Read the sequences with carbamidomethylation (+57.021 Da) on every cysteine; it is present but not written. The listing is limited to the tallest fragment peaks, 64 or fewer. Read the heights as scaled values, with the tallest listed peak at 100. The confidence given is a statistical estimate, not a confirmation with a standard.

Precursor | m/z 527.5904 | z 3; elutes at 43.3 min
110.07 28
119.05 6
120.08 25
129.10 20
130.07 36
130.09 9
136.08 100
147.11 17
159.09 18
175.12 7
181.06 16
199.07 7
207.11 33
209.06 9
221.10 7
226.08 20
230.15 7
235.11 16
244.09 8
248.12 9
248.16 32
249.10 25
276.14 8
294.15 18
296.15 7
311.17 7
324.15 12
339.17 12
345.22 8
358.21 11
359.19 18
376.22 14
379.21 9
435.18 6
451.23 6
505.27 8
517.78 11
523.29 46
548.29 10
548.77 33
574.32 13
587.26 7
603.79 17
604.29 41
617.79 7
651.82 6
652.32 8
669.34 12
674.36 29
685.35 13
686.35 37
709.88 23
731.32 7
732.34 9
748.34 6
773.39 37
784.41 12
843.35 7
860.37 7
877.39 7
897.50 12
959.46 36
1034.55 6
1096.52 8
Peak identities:
- y1, 147.11
- y2, 248.16
- y3, 376.22
- y4, 523.29
- y5, 686.35
- y6, 773.39
- y7, 959.46
- y8, 1096.52
- y8²⁺, 548.77
- y10²⁺, 669.34
- b2, 244.09
- y1-H2O, 129.10
- y1-NH3, 130.09
- y2-H2O, 230.15
- y3-H2O, 358.21
- y3-NH3, 359.19
- y9-H2O²⁺, 603.79
- b2-H2O, 226.08
- b3-H2O, 339.17
- b5-H2O, 604.29
- b7-H2O, 877.39
- internal-FQ, 276.14
- internal-HW-CO, 296.15
- internal-HW, 324.15
- internal-LQH, 379.21
- Imm-H, 110.07
- Imm-F, 120.08
- Imm-Y, 136.08
- Imm-W, 159.09
Peptide call: ENLQHWSYFQTK
How sure: near certain
Runners-up: none found
Mods: none; Elemental formula: C73H101N19O21; Monoisotopic mass: 1579.7419 Da; Backbone bonds with an ion: 9 of 11; Protein's organism: Homo sapiens; Precursor neutral mass: 1579.749 Da

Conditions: Organism: Homo sapiens. Fragmentation by HCD.